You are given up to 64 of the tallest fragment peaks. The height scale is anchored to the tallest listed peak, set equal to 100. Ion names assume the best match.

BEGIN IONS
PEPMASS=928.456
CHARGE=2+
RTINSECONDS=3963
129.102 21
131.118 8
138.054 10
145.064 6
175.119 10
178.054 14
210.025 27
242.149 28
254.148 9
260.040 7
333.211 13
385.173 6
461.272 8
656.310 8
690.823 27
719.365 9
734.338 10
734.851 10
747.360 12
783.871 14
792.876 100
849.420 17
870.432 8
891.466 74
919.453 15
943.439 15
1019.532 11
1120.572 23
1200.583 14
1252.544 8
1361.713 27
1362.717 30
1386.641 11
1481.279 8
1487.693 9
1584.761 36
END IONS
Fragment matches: 333.211 (y3+ +KSV) | 461.272 (y4+ +Q) | 719.365 (y6+ +EE) | 943.439 (y8+ +SH) | 1200.583 (y11+ +GSI) | 1386.641 (y13+ +GE) | 1487.693 (y14+ +T) | 1584.761 (y15+ +P) | 792.876 (y15++) | 849.420 (y16++ +L) | 656.310 (y12-H2O++) | 783.871 (y15-H2O++) | 254.148 (b3-H2O+) | 919.453 (precursor-H2O++) | 385.173 (int PTGE)
Interpretation: ASLPTGEGSISHEEQKSV - near certain, 99%
Elemental formula: C77H126N22O31
Calculated mass: 1854.8959 Da
Intensity explained: 43%
Protein match: MICOS complex subunit MIC25 (CHCHD6, Q9BRQ6)
Peptide ends: one end was not made by the enzyme

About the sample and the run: Organisms in this study: Homo sapiens and Mus musculus. Peptides were generated by digestion with trypsin. Instrument: Q Exactive.